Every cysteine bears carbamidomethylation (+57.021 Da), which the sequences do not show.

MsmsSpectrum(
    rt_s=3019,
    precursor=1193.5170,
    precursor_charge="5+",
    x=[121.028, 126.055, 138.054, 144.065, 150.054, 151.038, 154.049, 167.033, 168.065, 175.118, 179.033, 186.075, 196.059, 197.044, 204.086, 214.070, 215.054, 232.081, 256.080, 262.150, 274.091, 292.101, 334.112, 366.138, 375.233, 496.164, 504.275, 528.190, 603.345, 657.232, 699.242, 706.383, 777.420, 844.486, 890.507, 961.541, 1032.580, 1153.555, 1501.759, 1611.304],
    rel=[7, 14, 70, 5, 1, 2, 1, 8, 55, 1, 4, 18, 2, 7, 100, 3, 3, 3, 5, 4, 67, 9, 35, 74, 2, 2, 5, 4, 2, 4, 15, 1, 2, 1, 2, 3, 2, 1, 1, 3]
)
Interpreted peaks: none
Peptide matches: no reliable match
Measured neutral mass: 5962.549 Da

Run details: The sample was taken from Equus caballus. Conditions of this sample: material: pregnant mare serum gonadotropin product; product: company A. Peptides were generated by digestion with trypsin. For these measurements the instrument was Q Exactive.